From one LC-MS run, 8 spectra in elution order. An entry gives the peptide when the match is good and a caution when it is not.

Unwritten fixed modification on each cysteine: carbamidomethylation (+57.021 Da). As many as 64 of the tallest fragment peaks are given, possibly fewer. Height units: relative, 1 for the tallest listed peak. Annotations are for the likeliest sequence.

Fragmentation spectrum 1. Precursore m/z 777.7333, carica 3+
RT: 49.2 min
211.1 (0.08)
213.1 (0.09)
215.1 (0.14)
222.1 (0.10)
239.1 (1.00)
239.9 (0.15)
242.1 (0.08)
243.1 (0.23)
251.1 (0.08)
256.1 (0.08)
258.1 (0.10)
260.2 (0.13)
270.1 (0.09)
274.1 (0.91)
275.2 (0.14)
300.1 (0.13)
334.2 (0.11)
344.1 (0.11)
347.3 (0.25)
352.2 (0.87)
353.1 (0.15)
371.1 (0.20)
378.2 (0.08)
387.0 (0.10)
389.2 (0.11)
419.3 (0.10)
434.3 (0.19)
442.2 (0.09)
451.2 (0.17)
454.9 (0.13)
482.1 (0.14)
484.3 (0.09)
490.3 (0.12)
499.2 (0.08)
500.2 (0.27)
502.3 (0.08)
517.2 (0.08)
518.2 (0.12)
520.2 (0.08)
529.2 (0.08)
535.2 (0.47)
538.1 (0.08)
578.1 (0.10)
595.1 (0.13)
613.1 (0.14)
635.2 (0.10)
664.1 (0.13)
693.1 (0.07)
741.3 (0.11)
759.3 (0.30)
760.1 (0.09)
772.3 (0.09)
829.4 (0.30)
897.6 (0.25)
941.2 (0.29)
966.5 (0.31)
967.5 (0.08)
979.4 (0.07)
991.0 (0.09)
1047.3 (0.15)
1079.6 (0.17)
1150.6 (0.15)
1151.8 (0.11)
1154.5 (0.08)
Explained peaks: 211.1 [a2]; 239.1 [b2]; 256.1 [y2-H2O]; 274.1 [y2]; 334.2 [b3-H2O]; 352.2 [b3]; 353.1 [b3 13C]; 389.2 [y3]; 419.3 [b8²⁺]; 451.2 [b4]; 454.9 [b9²⁺]; 490.3 [b10²⁺]; 499.2 [y14³⁺]; 520.2 [b5-H2O]; 635.2 [y5 or b6]; 772.3 [y6]; 829.4 [y7]; 897.6 [y17²⁺]; 941.2 [y18²⁺]; 966.5 [y8]; 967.5 [y8 13C]; 979.4 [b10]; 1047.3 [y20²⁺]; 1079.6 [y9]; 1150.6 [y10]; 1151.8 [y10 13C]
First choice: THLVSPAMAAMAAIHGHFVDVR
Confidence in the match: 0.99
Error: +0.2 ppm
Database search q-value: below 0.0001
Organism: Bacillus subtilis

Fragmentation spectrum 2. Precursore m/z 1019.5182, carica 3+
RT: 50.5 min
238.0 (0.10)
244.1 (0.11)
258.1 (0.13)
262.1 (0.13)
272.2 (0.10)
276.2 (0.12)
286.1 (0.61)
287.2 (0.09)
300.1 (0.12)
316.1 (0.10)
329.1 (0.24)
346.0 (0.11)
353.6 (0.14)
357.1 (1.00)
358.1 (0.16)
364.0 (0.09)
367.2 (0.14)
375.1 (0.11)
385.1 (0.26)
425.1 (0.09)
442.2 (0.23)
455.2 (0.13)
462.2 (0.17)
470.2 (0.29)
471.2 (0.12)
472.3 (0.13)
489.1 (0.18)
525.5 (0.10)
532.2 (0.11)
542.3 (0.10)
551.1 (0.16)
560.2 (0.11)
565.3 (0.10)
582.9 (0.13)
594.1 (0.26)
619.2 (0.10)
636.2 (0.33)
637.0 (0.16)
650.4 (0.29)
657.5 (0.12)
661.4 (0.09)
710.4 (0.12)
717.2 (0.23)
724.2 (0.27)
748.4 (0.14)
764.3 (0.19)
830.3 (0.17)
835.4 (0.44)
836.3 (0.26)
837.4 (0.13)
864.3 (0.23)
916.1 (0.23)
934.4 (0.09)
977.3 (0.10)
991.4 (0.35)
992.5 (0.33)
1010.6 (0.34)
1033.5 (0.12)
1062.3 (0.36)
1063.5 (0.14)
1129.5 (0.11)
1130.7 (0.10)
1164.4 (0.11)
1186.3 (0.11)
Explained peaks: 258.1 [a3 or y2-H2O]; 276.2 [y2]; 286.1 [b3]; 329.1 [a4]; 357.1 [b4]; 375.1 [y3]; 442.2 [a5]; 470.2 [b5]; 471.2 [b5 13C]; 489.1 [y4]; 565.3 [b6-H2O or b11²⁺]; 619.2 [y5-NH3]; 636.2 [y5]; 650.4 [b13²⁺]; 764.3 [y6]; 835.4 [y7]; 836.3 [y7 13C]; 864.3 [b9]; 916.1 [b18²⁺]; 934.4 [y8]; 991.4 [y9]; 1062.3 [y10]; 1063.5 [y10 13C]; 1129.5 [b11]
First choice: GIDAIISGHQHGLFPSAEYAGVAQFNVEK with an M+1 precursor
Confidence in the match: 0.90

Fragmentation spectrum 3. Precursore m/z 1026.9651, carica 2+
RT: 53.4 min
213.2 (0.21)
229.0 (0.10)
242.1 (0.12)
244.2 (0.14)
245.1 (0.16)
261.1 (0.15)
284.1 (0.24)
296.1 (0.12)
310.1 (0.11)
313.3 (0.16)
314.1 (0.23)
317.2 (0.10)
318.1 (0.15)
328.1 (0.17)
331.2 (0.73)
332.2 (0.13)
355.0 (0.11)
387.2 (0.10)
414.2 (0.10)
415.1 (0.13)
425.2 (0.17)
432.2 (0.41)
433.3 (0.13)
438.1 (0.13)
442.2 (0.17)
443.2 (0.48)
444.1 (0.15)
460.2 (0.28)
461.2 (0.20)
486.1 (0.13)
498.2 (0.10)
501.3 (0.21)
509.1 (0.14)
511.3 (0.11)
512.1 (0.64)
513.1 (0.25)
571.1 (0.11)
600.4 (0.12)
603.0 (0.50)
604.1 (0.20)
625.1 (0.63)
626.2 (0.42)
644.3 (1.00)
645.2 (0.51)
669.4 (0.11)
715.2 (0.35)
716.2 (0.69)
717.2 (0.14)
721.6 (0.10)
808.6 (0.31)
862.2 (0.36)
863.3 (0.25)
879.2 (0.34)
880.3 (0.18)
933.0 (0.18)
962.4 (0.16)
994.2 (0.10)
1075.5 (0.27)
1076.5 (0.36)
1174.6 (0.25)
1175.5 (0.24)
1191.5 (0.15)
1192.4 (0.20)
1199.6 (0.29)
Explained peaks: 310.1 [b3-H2O]; 314.1 [y3-NH3]; 328.1 [b3]; 331.2 [y3]; 414.2 [y4-H2O]; 415.1 [a4 or y4-NH3]; 432.2 [y4]; 433.3 [y4 13C]; 443.2 [b4]; 444.1 [b4 13C]; 603.0 [b5]; 604.1 [b5 13C]; 644.3 [y6]; 645.2 [y6 13C]; 669.4 [y12²⁺]; 715.2 [y7]; 716.2 [b6]; 717.2 [b6 13C]; 862.2 [y8 or b7-NH3]; 879.2 [b7]; 880.3 [b7 13C]; 1075.5 [y10]; 1174.6 [y11]; 1191.5 [b10]
First choice: (pyro)-QSEDCLYVNVFAPDTPSK
Confidence in the match: 0.99
Error: +0.5 ppm
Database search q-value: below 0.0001
Organism: Bacillus subtilis

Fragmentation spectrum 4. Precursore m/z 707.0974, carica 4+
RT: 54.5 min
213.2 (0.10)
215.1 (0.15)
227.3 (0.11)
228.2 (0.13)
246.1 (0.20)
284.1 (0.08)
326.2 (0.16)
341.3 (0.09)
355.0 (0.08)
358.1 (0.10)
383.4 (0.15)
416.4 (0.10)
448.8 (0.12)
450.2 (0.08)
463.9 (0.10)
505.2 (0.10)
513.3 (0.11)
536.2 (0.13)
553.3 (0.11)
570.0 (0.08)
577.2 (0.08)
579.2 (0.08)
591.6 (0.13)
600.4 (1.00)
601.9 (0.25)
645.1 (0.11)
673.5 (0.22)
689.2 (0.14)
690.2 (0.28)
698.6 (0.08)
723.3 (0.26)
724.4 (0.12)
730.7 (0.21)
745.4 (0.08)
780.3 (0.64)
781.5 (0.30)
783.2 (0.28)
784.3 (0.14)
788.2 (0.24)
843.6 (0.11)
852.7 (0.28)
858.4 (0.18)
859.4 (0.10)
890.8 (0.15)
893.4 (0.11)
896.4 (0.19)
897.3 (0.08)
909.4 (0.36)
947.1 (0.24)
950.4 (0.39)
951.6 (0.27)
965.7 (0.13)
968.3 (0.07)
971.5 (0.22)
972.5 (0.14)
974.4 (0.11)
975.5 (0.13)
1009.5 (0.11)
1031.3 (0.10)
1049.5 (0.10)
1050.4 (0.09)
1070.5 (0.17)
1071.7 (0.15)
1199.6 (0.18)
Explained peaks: 448.8 [b9²⁺]; 505.2 [b10²⁺]; 600.4 [y15-H2O³⁺]; 601.9 [y9²⁺]; 730.7 [y12²⁺]; 783.2 [b8]; 784.3 [b8 13C]; 788.2 [y13²⁺]; 896.4 [b9]; 897.3 [b9 13C]; 950.4 [y7-H2O]; 951.6 [y7-H2O 13C]; 965.7 [y16²⁺]; 968.3 [y7]; 1009.5 [b10 or b19²⁺]
First choice: HISPGFSGILLEDIGSPHCFEIEDR
Confidence in the match: 0.99
Error: +4.1 ppm
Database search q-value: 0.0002
Organism: Bacillus subtilis

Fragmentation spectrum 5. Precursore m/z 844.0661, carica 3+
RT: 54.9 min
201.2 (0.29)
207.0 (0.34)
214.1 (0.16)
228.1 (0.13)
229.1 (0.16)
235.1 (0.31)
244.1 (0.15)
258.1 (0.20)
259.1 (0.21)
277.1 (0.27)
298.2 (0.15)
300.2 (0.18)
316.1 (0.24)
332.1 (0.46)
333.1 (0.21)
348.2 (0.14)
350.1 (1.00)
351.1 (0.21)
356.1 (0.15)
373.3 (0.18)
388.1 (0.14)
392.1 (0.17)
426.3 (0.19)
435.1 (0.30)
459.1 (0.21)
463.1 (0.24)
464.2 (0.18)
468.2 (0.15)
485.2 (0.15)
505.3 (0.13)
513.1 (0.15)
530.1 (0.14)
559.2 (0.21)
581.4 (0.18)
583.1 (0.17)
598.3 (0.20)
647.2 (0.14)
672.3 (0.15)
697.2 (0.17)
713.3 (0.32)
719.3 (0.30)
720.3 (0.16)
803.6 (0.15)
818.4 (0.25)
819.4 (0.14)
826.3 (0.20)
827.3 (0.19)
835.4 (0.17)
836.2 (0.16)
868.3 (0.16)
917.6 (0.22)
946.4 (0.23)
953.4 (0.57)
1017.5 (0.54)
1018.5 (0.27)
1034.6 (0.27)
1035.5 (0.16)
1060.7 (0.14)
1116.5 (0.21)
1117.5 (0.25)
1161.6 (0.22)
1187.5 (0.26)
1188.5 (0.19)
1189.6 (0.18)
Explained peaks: 207.0 [a2]; 235.1 [b2]; 277.1 [y2-NH3]; 332.1 [b3-H2O]; 350.1 [b3]; 351.1 [b3 13C]; 559.2 [y4]; 598.3 [a5]; 672.3 [b12²⁺]; 697.2 [b6]; 719.3 [y5]; 720.3 [y5 13C]; 803.6 [y14²⁺]; 818.4 [y6]; 819.4 [y6 13C]; 917.6 [y16²⁺]; 946.4 [y7]; 953.4 [y17²⁺]; 1017.5 [y8]; 1018.5 [y8 13C]; 1034.6 [y18²⁺]; 1116.5 [y9]; 1187.5 [y10]; 1188.5 [y10 13C]
First choice: FSDLYAVEM(ox)EAAAVAQVCHQFK
Confidence in the match: 0.99
Error: +3.8 ppm
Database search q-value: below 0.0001
Organism: Bacillus subtilis

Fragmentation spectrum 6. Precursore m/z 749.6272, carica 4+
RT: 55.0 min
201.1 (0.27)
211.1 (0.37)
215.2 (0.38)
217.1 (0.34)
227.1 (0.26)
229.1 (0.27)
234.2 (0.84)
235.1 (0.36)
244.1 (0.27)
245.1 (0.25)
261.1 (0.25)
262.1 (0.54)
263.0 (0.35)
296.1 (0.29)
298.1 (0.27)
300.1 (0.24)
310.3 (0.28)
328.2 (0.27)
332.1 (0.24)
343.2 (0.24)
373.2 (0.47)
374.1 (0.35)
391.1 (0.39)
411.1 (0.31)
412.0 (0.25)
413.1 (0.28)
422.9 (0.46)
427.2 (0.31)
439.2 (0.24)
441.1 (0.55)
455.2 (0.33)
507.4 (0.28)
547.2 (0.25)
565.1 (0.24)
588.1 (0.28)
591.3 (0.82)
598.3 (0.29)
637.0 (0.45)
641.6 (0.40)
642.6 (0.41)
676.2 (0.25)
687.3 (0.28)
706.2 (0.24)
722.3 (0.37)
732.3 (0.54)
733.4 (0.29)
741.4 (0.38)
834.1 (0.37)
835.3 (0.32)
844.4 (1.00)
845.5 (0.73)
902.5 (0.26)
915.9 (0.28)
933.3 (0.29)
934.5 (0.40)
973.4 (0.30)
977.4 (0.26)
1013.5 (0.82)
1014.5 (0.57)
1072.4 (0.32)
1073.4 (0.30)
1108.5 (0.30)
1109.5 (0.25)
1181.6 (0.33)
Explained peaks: 261.1 [y4²⁺]; 296.1 [b5²⁺]; 591.3 [b5]; 598.3 [b10²⁺]; 706.2 [b6]; 834.1 [b7]; 844.4 [y7]; 933.3 [b8]; 973.4 [y8]; 1072.4 [y9]
First choice: KEFGEDQVFDFSLGNPIVEPPEAFKR
Confidence in the match: 0.99
Error: +1.1 ppm
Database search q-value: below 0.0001
Organism: Bacillus subtilis

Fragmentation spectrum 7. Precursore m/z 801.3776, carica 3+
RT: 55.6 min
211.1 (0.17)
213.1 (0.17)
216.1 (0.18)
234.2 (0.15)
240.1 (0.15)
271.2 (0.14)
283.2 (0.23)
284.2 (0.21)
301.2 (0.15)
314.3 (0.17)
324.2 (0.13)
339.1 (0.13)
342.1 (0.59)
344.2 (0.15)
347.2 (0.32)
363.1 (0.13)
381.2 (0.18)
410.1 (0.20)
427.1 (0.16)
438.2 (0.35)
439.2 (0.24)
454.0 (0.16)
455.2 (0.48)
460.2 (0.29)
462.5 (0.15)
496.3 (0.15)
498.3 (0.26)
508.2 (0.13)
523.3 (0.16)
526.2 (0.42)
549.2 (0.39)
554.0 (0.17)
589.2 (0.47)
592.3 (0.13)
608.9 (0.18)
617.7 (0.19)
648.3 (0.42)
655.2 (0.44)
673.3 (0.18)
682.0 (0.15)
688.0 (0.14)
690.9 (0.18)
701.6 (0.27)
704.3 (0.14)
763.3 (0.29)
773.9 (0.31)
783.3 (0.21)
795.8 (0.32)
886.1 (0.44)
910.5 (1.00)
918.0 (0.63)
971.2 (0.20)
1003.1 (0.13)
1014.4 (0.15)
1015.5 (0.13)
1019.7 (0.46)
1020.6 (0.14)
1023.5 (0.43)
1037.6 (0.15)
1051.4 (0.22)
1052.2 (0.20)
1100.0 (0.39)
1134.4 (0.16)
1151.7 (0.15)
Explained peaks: 283.2 [b3-H2O]; 301.2 [b3]; 314.3 [y2-NH3]; 381.2 [b4-NH3]; 438.2 [b5-NH3]; 455.2 [b5]; 648.3 [y10²⁺]; 701.6 [y17³⁺]; 704.3 [y5]; 795.8 [p-H2O³⁺]; 918.0 [y14²⁺]; 971.2 [b17²⁺]; 1003.1 [y16²⁺]; 1051.4 [y17²⁺]
First choice: QGDPGITQFYLSM(ox)EDELMRR
Confidence in the match: 0.75
Alternatives: QGDPGITQFYLSMEDELM(ox)RR - 0.10
Organism: Bacillus subtilis

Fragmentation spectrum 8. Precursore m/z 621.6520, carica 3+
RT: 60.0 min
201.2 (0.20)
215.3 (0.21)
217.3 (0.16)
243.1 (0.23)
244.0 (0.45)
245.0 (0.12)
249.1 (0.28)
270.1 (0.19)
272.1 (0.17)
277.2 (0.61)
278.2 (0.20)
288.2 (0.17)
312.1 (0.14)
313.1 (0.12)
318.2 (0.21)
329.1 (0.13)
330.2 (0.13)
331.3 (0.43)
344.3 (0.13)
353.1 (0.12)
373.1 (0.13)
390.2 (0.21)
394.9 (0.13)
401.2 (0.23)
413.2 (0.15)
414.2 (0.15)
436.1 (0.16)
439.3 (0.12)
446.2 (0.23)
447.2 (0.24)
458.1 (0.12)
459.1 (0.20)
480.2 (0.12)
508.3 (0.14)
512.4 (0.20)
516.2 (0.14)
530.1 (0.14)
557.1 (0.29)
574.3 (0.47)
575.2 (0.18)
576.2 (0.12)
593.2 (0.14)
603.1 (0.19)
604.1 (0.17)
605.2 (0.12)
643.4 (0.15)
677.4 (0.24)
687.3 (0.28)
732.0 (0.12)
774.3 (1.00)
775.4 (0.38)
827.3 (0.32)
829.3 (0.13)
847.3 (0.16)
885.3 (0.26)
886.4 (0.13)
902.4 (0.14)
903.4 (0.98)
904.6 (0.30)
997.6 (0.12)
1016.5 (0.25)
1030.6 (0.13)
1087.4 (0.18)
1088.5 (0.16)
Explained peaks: 244.0 [y2]; 318.2 [b3]; 331.3 [y3]; 344.3 [y6²⁺]; 446.2 [y4]; 447.2 [b4]; 574.3 [y5]; 575.2 [y5 13C]; 687.3 [y6]; 774.3 [y7]; 775.4 [y7 13C]; 847.3 [b8 or y15²⁺]; 903.4 [y8 or y16²⁺]; 1016.5 [y9]; 1087.4 [y10]; 1088.5 [y10 13C]
First choice: GIFELSEAIESLQDSPK
Confidence in the match: 0.99
Error: +1.7 ppm
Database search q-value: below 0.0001
Organism: Bacillus subtilis

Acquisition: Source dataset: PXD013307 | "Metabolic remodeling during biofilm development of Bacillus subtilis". Sample: Bacillus subtilis subsp. subtilis NCIB 3610 = ATCC 6051 = DSM 10. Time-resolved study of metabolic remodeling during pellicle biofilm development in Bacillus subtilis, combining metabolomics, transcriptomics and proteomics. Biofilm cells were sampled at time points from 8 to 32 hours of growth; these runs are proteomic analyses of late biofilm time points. The peptides result from digestion with trypsin. Ions fragmented via HCD. The fragment scans are low resolution (about ±0.5 m/z).